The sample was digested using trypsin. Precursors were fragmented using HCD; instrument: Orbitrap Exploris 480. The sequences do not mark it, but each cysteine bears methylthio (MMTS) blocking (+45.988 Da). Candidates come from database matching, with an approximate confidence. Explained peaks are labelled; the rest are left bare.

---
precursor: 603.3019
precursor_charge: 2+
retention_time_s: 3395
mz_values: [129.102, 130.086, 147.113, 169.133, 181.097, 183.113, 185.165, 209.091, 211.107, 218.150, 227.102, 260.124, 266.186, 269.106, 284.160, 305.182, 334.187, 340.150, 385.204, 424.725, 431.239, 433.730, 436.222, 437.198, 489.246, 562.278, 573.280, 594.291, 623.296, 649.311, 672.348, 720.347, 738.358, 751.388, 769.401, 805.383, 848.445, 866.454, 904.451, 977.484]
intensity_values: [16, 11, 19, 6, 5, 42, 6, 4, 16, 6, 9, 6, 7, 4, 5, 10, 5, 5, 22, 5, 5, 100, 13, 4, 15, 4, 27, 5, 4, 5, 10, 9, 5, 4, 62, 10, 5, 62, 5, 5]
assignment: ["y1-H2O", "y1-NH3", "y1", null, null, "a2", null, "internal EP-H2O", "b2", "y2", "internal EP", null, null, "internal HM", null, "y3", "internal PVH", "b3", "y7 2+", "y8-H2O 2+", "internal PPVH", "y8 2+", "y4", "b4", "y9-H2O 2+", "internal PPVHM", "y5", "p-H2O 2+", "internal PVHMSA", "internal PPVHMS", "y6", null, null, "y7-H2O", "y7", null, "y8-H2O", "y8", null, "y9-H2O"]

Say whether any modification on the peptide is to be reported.
Yes; cyclisation to pyroglutamate on the N-terminus.

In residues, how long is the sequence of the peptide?
11 residues.

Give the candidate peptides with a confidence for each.
(pyro)-QVEPPVHMSAK (confidence 0.99)